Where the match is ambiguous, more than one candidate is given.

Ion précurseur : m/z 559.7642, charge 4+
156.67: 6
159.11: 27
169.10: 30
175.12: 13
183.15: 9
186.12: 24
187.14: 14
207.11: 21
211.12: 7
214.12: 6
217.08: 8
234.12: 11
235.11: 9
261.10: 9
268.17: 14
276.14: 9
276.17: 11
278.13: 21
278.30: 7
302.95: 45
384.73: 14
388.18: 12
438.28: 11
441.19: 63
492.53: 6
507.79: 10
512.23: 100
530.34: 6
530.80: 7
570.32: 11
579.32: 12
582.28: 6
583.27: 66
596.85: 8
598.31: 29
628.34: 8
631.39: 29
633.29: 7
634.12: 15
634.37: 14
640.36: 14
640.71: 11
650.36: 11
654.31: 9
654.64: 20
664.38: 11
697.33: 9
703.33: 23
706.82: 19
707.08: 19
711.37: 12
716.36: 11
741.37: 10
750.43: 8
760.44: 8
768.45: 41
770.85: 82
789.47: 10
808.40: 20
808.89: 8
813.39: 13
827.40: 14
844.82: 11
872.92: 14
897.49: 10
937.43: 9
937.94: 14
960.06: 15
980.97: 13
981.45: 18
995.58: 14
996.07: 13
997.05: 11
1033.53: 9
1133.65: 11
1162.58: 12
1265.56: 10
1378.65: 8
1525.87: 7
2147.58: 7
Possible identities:
- GAFSEEYKRLDEDLAAYCR [0.99]
PTMs: none
Elemental formula: C97H146N26O33S
Theoretical neutral mass: 2235.0266 Da
Matched intensity: 38%
Bond coverage: 11 of 18
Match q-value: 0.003
Taxon: Homo sapiens
Precursor neutral mass: 2235.028 Da
Annotated peaks:
y1+ 175.12
y2-NH3+ 261.10
b3+ 276.14
y2+ 278.13
y3+ 441.19
y4+ 512.23
y14+++ 582.28
y5+ 583.27
y16+++ 654.31
y16+++ isotope 654.64
y17+++ 703.33
b13++ 770.85
y13++ 808.40
b14++ 827.40
y14++ 872.92
y15++ 937.43
y15++ isotope 937.94
y16++ 980.97

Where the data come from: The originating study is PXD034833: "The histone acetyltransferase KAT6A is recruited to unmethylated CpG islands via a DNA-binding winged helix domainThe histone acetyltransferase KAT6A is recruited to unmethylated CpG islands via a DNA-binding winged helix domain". Origin (species): Homo sapiens. Sample details: strain: HEK293; material: cells; extract: FLAG immunoprecipitation. Enzymatic digestion was performed using trypsin. Acquisition: HCD on Q Exactive HF.